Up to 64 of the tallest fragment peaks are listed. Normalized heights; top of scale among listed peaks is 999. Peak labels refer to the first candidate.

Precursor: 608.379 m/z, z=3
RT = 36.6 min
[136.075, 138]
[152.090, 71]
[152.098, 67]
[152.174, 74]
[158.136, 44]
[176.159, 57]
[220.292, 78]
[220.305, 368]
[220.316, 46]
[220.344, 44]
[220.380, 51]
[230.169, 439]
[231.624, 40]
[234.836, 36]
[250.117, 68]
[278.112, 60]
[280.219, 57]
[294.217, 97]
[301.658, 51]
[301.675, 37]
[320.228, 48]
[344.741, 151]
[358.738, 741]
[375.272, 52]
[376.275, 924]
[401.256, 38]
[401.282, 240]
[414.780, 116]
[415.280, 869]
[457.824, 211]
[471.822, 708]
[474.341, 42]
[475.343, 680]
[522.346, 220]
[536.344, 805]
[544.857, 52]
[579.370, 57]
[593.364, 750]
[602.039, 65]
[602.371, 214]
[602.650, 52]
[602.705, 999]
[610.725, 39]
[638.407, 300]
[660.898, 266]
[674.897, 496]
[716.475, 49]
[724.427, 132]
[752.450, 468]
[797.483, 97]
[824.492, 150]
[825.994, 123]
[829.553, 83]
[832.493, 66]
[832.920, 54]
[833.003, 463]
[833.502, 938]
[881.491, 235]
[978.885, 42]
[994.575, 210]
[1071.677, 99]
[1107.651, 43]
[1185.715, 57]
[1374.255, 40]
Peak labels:
m/z 376.275: y1 +K[TMT6plex]
m/z 475.343: y2 +V
m/z 638.407: y3 +Y
m/z 752.450: y4 +N
m/z 881.491: y5 +E
m/z 994.575: y6 +L
m/z 1107.651: y7 +L
m/z 294.217: b1 2+ +[TMT6plex]-K[TMT6plex]
m/z 716.475: b2 +E
m/z 358.738: b2 2+
m/z 829.553: b3 +L
m/z 415.280: b3 2+
m/z 471.822: b4 2+ +L
m/z 1071.677: b5 +E
m/z 536.344: b5 2+
m/z 1185.715: b6 +N
m/z 593.364: b6 2+
m/z 674.897: b7 2+ +Y
m/z 724.427: b8 2+ +V
m/z 602.371: parent-H2O 3+
m/z 602.705: parent-NH3 3+
m/z 250.117: internal NY-CO
m/z 278.112: internal NY
m/z 136.075: immonium Y
m/z 230.169: whole tag
Hits:
- [TMT6plex]-K[TMT6plex]ELLENYVK[TMT6plex] 0.99
Mods: a TMT 6/10/11-plex tag on the N-terminus, a TMT 6/10/11-plex tag on K1 and a TMT 6/10/11-plex tag on K9 | Bond coverage: 8 of 8 | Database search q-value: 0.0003 | Species: Oceanidesulfovibrio marinus | Residues the ladder does not order: none

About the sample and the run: organism=Oceanidesulfovibrio marinus. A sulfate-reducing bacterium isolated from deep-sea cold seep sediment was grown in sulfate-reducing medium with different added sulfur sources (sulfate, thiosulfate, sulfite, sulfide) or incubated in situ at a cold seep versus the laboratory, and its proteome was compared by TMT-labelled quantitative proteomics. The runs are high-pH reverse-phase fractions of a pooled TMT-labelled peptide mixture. Sample details: run type: fraction series; strain: CS1; material: cells. The proteins had been digested by trypsin. These are HCD spectra acquired on Q Exactive Plus.